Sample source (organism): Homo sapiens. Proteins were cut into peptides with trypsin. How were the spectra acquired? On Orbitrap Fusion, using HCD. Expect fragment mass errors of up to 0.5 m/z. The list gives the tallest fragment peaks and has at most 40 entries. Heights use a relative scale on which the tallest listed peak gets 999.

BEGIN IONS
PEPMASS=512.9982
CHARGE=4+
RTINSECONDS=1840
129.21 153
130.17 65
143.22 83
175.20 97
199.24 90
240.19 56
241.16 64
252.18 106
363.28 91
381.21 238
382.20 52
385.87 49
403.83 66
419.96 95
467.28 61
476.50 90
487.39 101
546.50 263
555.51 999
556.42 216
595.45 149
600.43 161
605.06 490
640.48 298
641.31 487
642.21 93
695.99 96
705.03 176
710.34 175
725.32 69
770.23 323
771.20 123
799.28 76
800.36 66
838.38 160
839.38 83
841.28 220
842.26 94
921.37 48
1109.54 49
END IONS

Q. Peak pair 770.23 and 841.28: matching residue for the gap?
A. Taking the difference yields 71.05, in agreement with alanine (A), residue mass 71.04.

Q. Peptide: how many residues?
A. It contains 17 residues.

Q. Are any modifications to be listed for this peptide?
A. No, none to report.

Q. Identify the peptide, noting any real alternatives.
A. HNEMEEAVGTIKDKYER, 0.99

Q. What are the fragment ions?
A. y(1) = 175.20, b(2) = 252.18, b(3)-H2O = 363.28, b(3) = 381.21, b(3) 13C = 382.20, b(6)++ = 385.87, y(10)+++ = 403.83, y(6)++ = 419.96, y(3) = 467.28, y(7)++ = 476.50, y(9)-H2O++ = 546.50, y(9)++ = 555.51, y(4) = 595.45, y(15)+++ = 600.43, y(10)++ = 605.06, y(11)++ = 640.48, b(5) = 641.31, b(5) 13C = 642.21, y(12)-H2O++ = 695.99, y(12)++ = 705.03, y(5) = 710.34, b(6) = 770.23, b(6) 13C = 771.20, y(6) = 838.38, y(6) 13C = 839.38, b(7) = 841.28, b(7) 13C = 842.26, y(9) = 1109.54